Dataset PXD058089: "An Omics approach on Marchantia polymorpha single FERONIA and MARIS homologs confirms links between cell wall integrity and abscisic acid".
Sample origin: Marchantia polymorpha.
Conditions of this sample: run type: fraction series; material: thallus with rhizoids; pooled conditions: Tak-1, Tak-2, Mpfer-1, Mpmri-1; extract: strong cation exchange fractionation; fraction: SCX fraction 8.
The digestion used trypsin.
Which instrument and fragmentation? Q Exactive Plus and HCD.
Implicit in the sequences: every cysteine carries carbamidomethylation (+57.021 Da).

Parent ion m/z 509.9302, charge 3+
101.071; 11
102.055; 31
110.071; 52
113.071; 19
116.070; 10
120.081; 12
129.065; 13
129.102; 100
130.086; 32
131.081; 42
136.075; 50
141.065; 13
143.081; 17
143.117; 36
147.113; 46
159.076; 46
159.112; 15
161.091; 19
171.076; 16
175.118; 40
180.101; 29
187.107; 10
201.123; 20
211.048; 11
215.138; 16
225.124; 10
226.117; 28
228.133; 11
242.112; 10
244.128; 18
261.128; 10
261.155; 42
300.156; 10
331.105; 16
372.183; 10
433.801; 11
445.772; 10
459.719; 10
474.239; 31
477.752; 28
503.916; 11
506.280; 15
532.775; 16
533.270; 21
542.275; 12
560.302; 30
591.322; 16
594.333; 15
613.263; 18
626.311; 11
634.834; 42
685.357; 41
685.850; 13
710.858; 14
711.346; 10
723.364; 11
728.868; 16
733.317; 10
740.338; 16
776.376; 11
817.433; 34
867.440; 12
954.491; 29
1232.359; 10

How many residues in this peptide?
The peptide has 15 residues.

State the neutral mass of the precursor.
Mass (neutral) 1526.769 Da, computed as (m/z − 1.00728) × 3.

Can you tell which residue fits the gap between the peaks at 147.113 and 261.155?
The residue matching the gap of 114.042 is asparagine (N), residue mass 114.043.

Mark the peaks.
147.113  y1
261.155  y2
131.081  y2^2
560.302  y5
817.433  y8
954.491  y9
477.752  y9^2
591.322  y11^2
634.834  y12^2
685.357  y13^2
728.868  y14^2
159.076  b2
711.346  b7
129.102  y1-18
130.086  y1-17
244.128  y2-17
372.183  y3-18
532.775  y10-18^2
533.270  y10-17^2
626.311  y12-17^2
141.065  b2-18
242.112  b3-18
159.112  internal SV-28
187.107  internal SV
201.123  internal SI
228.133  internal VQ
300.156  internal GLE
101.071  imm. Q
102.055  imm. E
110.071  imm. H

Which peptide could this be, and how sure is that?
#1 ASTSVQHGSIGLENK, 0.99

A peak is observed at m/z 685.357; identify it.
At m/z 685.357 the ion is y13^2, which denotes the last 13 residues (TSVQHGSIGLENK), charge 2+.

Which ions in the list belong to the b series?
b2 and b7.

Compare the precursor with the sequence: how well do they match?
The theoretical m/z is 509.9302, which gives an error of -0.1 ppm.

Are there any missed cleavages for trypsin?
No, none.